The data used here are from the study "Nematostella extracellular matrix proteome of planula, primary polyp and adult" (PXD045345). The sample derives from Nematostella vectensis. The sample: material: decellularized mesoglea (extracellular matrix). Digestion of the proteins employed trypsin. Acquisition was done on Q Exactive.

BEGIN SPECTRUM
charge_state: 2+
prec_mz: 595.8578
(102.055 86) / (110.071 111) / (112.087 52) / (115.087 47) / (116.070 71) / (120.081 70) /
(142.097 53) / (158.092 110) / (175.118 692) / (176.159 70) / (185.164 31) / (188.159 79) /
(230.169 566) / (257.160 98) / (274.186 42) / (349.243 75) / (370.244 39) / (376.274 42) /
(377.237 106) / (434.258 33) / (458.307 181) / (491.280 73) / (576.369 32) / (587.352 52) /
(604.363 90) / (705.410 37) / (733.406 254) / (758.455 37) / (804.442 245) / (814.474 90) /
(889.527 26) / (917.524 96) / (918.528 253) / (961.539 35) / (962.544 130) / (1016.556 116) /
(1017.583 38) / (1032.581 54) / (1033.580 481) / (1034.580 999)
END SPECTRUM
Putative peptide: (tmt)-FGGIEALVR
Reliability: almost certain
Mass error: -1.0 ppm; Bonds covered: 8 of 8; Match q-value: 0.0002; Observed mass: 1189.701 Da
Labelled peaks:
- imm E, 102.055
- imm R-NH3, 112.087
- imm F, 120.081
- y1-NH3, 158.092
- y1, 175.118
- whole tag, 230.169
- y2-NH3, 257.160
- y2, 274.186
- a1, 349.243
- y3-NH3, 370.244
- b1, 377.237
- b2, 434.258
- y4, 458.307
- b3, 491.280
- a4, 576.369
- y5, 587.352
- b4, 604.363
- a5, 705.410
- b5, 733.406
- b6, 804.442
- y8, 814.474
- a7, 889.527
- b7, 917.524